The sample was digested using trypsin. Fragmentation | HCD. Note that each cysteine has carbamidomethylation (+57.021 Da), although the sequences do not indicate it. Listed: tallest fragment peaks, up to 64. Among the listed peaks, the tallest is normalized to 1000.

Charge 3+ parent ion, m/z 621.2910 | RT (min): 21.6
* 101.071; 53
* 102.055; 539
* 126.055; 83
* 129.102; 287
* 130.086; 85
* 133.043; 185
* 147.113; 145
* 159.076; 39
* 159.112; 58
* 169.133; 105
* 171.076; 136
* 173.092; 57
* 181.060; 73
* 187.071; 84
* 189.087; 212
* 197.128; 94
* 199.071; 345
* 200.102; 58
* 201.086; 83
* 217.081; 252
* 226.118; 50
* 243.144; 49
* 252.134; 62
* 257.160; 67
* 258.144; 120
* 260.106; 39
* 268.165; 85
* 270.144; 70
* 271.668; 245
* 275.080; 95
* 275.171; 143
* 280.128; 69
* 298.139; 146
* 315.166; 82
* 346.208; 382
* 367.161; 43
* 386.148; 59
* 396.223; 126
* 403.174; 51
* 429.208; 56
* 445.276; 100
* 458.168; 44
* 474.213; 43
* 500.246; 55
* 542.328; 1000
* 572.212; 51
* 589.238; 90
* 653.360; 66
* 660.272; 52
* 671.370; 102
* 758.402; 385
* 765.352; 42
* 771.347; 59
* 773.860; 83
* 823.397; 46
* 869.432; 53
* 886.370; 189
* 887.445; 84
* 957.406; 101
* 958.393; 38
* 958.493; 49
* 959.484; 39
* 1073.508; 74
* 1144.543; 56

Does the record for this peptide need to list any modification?
No reportable modification.

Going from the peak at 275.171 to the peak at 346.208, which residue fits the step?
Peak-to-peak difference 71.037; matches alanine (A), residue mass 71.037.

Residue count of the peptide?
Residues: 17.

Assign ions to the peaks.
y5 542.328
a1 102.055
y7 758.402
y3 346.208
b2-H2O 199.071
y1-H2O 129.102
b2 217.081
y5++ 271.668
a2 189.087
b8-H2O 886.370
imm. C(cam) 133.043
b3-H2O 298.139
y1 147.113
y2 275.171
PVAQ internal 396.223
y2-NH3 258.144
PV-CO internal 169.133
y6 671.370
b9-H2O 957.406
y4 445.276
CN internal 275.080
PV internal 197.128
PVA internal 268.165
y1-NH3 130.086
AD internal 187.071
y8 887.445
AE internal 201.086
y14++ 773.860
KAD internal 315.166
y10 1073.508
y2-H2O 257.160
y6-H2O 653.360
b7-H2O 771.347
AQ internal 200.102
AE-CO internal 173.092
y11 1144.543
NKAD internal 429.208
y8-H2O 869.432
imm. Q 101.071
CNK internal 403.174
b5-H2O 572.212
NK internal 243.144
y15++ 823.397
b4-H2O 458.168
CNKA internal 474.213
y14-NH3++ 765.352
VC internal 260.106
AD-CO internal 159.076
b9-NH3 958.393

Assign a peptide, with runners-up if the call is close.
#1 ESVCNKADAESEPVAQK (very high, 99%)

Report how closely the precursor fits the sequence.
The mass error is -0.6 ppm, as the calculated m/z is 621.2914.

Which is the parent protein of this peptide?
Methyl-CpG-binding domain protein 4 (MBD4, O95243), residues 265 to 281.

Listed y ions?
y1, y2, y3, y4, y5, y6, y7, y8, y10, y11, y14 and y15.

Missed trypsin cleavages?
Missed after K6; count 1.